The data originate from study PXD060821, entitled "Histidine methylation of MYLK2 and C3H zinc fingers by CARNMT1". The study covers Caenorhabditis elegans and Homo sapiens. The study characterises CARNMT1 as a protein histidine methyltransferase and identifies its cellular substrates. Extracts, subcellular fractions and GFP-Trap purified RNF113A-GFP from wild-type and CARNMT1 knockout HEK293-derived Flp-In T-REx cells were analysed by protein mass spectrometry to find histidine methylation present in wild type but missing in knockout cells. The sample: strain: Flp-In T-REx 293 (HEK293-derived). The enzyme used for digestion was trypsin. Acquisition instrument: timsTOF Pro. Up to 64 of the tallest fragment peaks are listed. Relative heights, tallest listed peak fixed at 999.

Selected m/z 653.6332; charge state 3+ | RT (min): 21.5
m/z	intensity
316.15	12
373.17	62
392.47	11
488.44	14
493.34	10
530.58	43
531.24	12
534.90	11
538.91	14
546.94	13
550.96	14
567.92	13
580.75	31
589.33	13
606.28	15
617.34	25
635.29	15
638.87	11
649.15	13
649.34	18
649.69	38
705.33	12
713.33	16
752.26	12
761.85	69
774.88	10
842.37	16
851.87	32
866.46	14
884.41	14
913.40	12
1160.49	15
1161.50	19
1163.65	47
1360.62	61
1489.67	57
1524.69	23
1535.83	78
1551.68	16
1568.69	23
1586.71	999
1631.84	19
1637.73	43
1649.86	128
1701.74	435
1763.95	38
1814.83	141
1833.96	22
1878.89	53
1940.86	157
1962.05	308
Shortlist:
* GSLDPESIFEM(+15.99)M(+15.99)ETGKR | probable, 90%
Modified residues: oxidation on M11 and oxidation on M12
Calculated mass: 1957.8761 Da
Precursor mass error: +0.8 ppm
Explained intensity: 58%
Backbone bonds with an ion: 7 of 16
From protein: Exosome complex component RRP42 (EXOSC7, Q15024)
Residues: 245-261
Peak annotations: y13 at 1586.71, y14 at 1701.74, y15 at 1814.83, b4 at 373.17, y11 at 1360.62, y12 at 1489.67, y14-64 at 1637.73, y9(2+) at 580.75, y13-18 at 1568.69, y14-18(2+) at 842.37, y9 at 1160.49, y7 at 884.41, y14(3+) at 567.92, internal SLD at 316.15